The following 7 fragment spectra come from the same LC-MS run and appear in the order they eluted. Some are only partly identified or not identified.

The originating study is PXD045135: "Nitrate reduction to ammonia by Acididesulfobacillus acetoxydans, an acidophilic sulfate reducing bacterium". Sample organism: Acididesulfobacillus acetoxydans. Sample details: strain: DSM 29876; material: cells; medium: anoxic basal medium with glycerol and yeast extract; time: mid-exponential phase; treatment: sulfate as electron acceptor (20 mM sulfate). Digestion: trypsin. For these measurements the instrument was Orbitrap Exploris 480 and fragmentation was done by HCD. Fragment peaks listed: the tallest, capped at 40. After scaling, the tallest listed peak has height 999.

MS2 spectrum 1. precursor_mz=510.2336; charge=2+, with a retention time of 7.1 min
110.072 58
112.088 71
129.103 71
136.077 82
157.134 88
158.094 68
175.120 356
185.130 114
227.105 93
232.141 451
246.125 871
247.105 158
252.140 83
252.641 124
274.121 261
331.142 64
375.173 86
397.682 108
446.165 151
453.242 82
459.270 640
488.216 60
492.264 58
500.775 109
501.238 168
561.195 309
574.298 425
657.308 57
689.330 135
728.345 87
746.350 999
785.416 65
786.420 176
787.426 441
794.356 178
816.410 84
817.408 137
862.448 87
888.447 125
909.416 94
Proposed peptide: no confident match

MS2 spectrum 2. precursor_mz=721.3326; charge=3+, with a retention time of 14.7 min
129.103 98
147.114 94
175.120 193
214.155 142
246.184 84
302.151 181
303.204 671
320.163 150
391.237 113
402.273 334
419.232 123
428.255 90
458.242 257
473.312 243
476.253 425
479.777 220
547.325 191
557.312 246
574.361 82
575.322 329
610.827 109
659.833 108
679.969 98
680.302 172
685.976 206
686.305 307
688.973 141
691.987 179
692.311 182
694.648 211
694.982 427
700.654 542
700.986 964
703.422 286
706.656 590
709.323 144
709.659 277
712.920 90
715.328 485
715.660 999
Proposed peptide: QIEETTSDFDREKLQER + a calcium ion in place of two protons (+37.947 Da) (site open) (confidence 35%)
Ion assignments:
129.103 98 unassigned
147.114 94 unassigned
175.120 193 y1+
214.155 142 a2+
246.184 84 unassigned
302.151 181 unassigned
303.204 671 unassigned
320.163 150 unassigned
391.237 113 unassigned
402.273 334 unassigned
419.232 123 unassigned
428.255 90 unassigned
458.242 257 unassigned
473.312 243 unassigned
476.253 425 unassigned
479.777 220 y7++
547.325 191 unassigned
557.312 246 unassigned
574.361 82 unassigned
575.322 329 unassigned
610.827 109 y9++
659.833 108 y10-NH3++
679.969 98 unassigned
680.302 172 unassigned
685.976 206 unassigned
686.305 307 unassigned
688.973 141 unassigned
691.987 179 unassigned
692.311 182 unassigned
694.648 211 unassigned
694.982 427 unassigned
700.654 542 unassigned
700.986 964 unassigned
703.422 286 unassigned
706.656 590 unassigned
709.323 144 unassigned
709.659 277 unassigned
712.920 90 unassigned
715.328 485 prec-H2O+++
715.660 999 prec-NH3+++

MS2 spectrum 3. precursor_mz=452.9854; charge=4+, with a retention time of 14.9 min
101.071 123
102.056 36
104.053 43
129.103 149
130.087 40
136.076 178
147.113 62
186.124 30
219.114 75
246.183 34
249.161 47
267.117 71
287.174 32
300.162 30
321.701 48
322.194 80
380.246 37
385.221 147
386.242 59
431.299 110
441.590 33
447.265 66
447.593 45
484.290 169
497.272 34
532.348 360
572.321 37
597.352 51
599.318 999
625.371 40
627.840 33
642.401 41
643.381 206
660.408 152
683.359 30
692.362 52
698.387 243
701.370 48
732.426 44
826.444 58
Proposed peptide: IYMEET(-18.01)GSALEEAKKK (confidence 20%); or IYMEETGS(-18.01)ALEEAKKK (confidence 15%)
The fragments leave the site open.
Ion assignments, taking the likeliest candidate:
101.071 123 unassigned
102.056 36 immonium E
104.053 43 immonium M
129.103 149 y1-H2O+
130.087 40 y1-NH3+
136.076 178 immonium Y
147.113 62 y1+
186.124 30 unassigned
219.114 75 unassigned
246.183 34 unassigned
249.161 47 a2+
267.117 71 unassigned
287.174 32 unassigned
300.162 30 unassigned
321.701 48 unassigned
322.194 80 unassigned
380.246 37 unassigned
385.221 147 unassigned
386.242 59 unassigned
431.299 110 unassigned
441.590 33 unassigned
447.265 66 unassigned
447.593 45 unassigned
484.290 169 unassigned
497.272 34 unassigned
532.348 360 unassigned
572.321 37 y11++
597.352 51 unassigned
599.318 999 unassigned
625.371 40 unassigned
627.840 33 y12-H2O++
642.401 41 unassigned
643.381 206 unassigned
660.408 152 unassigned
683.359 30 unassigned
692.362 52 y13-H2O++
698.387 243 unassigned
701.370 48 y13++
732.426 44 y6+
826.444 58 unassigned

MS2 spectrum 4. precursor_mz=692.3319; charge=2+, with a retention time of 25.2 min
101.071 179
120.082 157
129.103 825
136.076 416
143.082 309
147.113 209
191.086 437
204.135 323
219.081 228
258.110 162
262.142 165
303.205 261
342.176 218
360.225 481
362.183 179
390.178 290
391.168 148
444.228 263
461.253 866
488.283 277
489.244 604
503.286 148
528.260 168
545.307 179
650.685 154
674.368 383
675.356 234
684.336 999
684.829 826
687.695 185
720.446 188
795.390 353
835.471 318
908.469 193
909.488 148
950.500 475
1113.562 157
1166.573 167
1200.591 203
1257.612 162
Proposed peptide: SMEQIYEGAIKD (confidence 85%)
Modified residues: none; Formula: C59H94N14O22S; Intensity explained: 17%; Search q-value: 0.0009; Peptide ends: one end was not made by the enzyme
Ion assignments:
101.071 179 immonium Q
120.082 157 unassigned
129.103 825 unassigned
136.076 416 immonium Y
143.082 309 unassigned
147.113 209 unassigned
191.086 437 a2+
204.135 323 unassigned
219.081 228 b2+
258.110 162 unassigned
262.142 165 y2+
303.205 261 unassigned
342.176 218 unassigned
360.225 481 unassigned
362.183 179 unassigned
390.178 290 unassigned
391.168 148 unassigned
444.228 263 unassigned
461.253 866 unassigned
488.283 277 unassigned
489.244 604 unassigned
503.286 148 y5+
528.260 168 unassigned
545.307 179 unassigned
650.685 154 unassigned
674.368 383 unassigned
675.356 234 unassigned
684.336 999 unassigned
684.829 826 unassigned
687.695 185 unassigned
720.446 188 unassigned
795.390 353 y7+
835.471 318 unassigned
908.469 193 y8+
909.488 148 unassigned
950.500 475 unassigned
1113.562 157 unassigned
1166.573 167 unassigned
1200.591 203 unassigned
1257.612 162 unassigned

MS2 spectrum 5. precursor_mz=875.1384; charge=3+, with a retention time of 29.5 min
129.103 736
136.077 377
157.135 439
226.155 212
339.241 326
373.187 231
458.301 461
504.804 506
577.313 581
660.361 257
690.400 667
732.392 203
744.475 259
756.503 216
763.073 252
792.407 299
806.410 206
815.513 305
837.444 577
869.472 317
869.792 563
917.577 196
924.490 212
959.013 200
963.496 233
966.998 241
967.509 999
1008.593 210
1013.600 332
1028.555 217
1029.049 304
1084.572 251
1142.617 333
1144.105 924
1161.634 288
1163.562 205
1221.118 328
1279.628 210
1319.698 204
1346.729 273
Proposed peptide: IPGATHIPFTLENADETAQTIVRK isolated at M+1 (confidence 50%); or IPGATHIPFTLEN(+0.98)ADETAQTIVRK (confidence 10%)
A deamidated peptide is hard to tell from a heavier isotope of the unmodified one.
Ion assignments, taking the likeliest candidate:
129.103 736 y1-H2O+
136.077 377 unassigned
157.135 439 unassigned
226.155 212 unassigned
339.241 326 unassigned
373.187 231 unassigned
458.301 461 unassigned
504.804 506 unassigned
577.313 581 b6+
660.361 257 unassigned
690.400 667 b7+
732.392 203 unassigned
744.475 259 y6+
756.503 216 unassigned
763.073 252 unassigned
792.407 299 unassigned
806.410 206 unassigned
815.513 305 y7+
837.444 577 unassigned
869.472 317 unassigned
869.792 563 unassigned
917.577 196 unassigned
924.490 212 unassigned
959.013 200 unassigned
963.496 233 unassigned
966.998 241 y17++
967.509 999 unassigned
1008.593 210 unassigned
1013.600 332 unassigned
1028.555 217 unassigned
1029.049 304 unassigned
1084.572 251 unassigned
1142.617 333 y20++
1144.105 924 unassigned
1161.634 288 unassigned
1163.562 205 unassigned
1221.118 328 unassigned
1279.628 210 unassigned
1319.698 204 unassigned
1346.729 273 unassigned

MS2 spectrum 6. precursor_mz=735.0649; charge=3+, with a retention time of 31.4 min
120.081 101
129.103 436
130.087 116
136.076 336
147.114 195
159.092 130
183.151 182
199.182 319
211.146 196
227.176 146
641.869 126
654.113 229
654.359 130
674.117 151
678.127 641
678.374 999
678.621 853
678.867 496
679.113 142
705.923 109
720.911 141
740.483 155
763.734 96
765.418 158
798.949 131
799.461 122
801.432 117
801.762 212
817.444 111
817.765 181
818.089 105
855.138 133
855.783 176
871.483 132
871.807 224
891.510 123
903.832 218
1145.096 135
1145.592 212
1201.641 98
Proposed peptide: M(+15.99)VDWTIPGEAVILGRAKDSK isolated at M+1 (confidence 30%); or MVDW(+15.99)TIPGEAVILGRAKDSK isolated at M+1 (confidence 25%)
The fragments leave the site open.
Ion assignments, taking the likeliest candidate:
120.081 101 unassigned
129.103 436 y1-H2O+
130.087 116 y1-NH3+
136.076 336 unassigned
147.114 195 y1+
159.092 130 immonium W
183.151 182 unassigned
199.182 319 unassigned
211.146 196 unassigned
227.176 146 unassigned
641.869 126 unassigned
654.113 229 unassigned
654.359 130 unassigned
674.117 151 unassigned
678.127 641 unassigned
678.374 999 unassigned
678.621 853 unassigned
678.867 496 unassigned
679.113 142 unassigned
705.923 109 unassigned
720.911 141 y14++
740.483 155 unassigned
763.734 96 unassigned
765.418 158 unassigned
798.949 131 unassigned
799.461 122 unassigned
801.432 117 unassigned
801.762 212 unassigned
817.444 111 unassigned
817.765 181 unassigned
818.089 105 unassigned
855.138 133 unassigned
855.783 176 unassigned
871.483 132 unassigned
871.807 224 unassigned
891.510 123 unassigned
903.832 218 unassigned
1145.096 135 unassigned
1145.592 212 unassigned
1201.641 98 unassigned

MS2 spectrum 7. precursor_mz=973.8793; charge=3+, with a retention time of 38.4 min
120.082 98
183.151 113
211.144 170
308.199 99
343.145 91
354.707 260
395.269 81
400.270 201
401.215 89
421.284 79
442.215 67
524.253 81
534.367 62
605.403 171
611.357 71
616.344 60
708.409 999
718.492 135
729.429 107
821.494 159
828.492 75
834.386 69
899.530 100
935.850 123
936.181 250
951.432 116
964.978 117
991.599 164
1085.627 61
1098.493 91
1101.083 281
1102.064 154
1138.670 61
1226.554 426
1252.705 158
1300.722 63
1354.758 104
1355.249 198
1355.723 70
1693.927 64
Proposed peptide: IPPLIAIPTTAGTGSEVSQWAVITDPKR isolated at M+1 (confidence 90%)
Modified residues: none; Formula: C132H216N34O40; Intensity explained: 43%; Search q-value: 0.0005
Ion assignments:
120.082 98 unassigned
183.151 113 a2+
211.144 170 b2+
308.199 99 b3+
343.145 91 unassigned
354.707 260 unassigned
395.269 81 int(PLIA)
400.270 201 y3+
401.215 89 unassigned
421.284 79 b4+
442.215 67 unassigned
524.253 81 unassigned
534.367 62 b5+
605.403 171 b6+
611.357 71 unassigned
616.344 60 y5+
708.409 999 unassigned
718.492 135 b7+
729.429 107 y6+
821.494 159 unassigned
828.492 75 y7+
834.386 69 unassigned
899.530 100 y8+
935.850 123 y27+++
936.181 250 y27+++ 13C
951.432 116 unassigned
964.978 117 unassigned
991.599 164 unassigned
1085.627 61 y9+
1098.493 91 unassigned
1101.083 281 y21++
1102.064 154 unassigned
1138.670 61 unassigned
1226.554 426 unassigned
1252.705 158 unassigned
1300.722 63 y11+
1354.758 104 y26++
1355.249 198 y26++ 13C
1355.723 70 unassigned
1693.927 64 unassigned